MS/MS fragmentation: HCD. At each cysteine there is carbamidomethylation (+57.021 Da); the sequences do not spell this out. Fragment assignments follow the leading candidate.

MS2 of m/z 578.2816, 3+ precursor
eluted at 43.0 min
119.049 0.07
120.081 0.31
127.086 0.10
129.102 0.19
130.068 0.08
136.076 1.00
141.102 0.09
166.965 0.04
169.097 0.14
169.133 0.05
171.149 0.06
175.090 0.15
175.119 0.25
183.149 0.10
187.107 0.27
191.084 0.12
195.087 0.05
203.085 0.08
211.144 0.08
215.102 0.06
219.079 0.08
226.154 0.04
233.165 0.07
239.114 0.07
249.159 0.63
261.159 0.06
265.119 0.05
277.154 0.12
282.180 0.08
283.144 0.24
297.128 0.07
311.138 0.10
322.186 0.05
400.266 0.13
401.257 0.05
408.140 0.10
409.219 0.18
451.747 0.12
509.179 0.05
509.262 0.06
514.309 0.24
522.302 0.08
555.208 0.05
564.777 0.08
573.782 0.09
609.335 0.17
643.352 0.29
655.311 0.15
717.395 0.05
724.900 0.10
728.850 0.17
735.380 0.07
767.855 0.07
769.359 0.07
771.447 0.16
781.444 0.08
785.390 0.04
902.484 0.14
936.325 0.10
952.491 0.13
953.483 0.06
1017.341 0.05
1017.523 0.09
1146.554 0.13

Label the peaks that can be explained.
120.08	immonium F
136.08	immonium Y
175.12	y1
226.15	int. PK
233.17	int. LF-CO
249.16	a2
261.16	int. LF
277.15	b2
283.14	int. FY-CO
311.14	int. FY
400.27	y3
408.14	int. YED
451.75	y7(2+)
509.26	y8(2+)
514.31	y4
555.21	int. FYED
564.78	y9-H2O(2+)
573.78	y9(2+)
643.35	y5
655.31	y10(2+)
728.85	y11(2+)
771.45	y6
785.39	y12(2+)
902.48	y7
1017.52	y8
1146.55	y9

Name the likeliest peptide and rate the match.
1) YLFYEDMKENPKR | very strong

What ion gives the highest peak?
The m/z 136.076 peak is immonium Y, meaning the immonium ion of tyrosine.

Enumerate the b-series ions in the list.
b2.